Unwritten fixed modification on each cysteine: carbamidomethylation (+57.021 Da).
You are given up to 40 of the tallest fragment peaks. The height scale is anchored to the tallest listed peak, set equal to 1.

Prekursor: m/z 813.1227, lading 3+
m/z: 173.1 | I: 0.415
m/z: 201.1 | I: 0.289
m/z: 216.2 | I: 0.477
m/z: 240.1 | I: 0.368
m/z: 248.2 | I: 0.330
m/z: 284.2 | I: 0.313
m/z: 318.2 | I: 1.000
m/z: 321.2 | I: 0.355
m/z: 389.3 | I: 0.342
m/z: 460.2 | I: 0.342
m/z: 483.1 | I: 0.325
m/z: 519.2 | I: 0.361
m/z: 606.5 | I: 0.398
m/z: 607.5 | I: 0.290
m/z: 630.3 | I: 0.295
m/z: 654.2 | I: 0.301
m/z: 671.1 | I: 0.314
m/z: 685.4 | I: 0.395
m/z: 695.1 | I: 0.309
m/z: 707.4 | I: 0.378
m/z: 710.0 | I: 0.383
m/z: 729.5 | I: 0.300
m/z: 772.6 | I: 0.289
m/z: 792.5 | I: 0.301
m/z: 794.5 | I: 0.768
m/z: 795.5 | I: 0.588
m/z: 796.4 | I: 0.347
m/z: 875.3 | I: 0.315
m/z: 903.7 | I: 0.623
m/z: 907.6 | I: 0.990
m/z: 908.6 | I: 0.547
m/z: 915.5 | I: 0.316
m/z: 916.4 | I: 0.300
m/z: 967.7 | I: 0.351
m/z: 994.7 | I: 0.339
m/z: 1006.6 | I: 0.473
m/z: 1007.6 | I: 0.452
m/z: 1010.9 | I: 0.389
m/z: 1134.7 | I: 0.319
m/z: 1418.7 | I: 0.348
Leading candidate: LGFVSKPSVSATEKVLSTSTGLTK, confident, 99%
Elemental formula: C108H185N27O36
Theoretical neutral mass: 2436.3476 Da
Mass error: -0.5 ppm
Source protein: RNA-binding protein 26 (Rbm26, Q6NZN0)
Position in protein: 678-701
Species: Mus musculus
Precursor neutral mass: 2436.346 Da
Stretches of unproven order: L1-F3, V4-S5, S8-V9, S10-E13, T20-L22, T23-K24
Explained peaks: 318.2: b3+, 907.6: y9+, 794.5: y8+, 903.7: y18++, 908.6: y9+ isotope, 1006.6: y10+, 606.5: y6+, 1010.9: b20++ or y20++, 707.4: y7+, 519.2: y5+, 967.7: y19++, 248.2: y2+, 1134.7: y11+, 915.5: b9+, 729.5: b7+, 201.1: y4-H2O++ or y4-NH3++

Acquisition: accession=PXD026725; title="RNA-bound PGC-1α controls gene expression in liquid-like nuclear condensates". The specimen is from Mus musculus. Proteins were proteolysed with trypsin. MS2 resolution: low (0.5 m/z tolerance).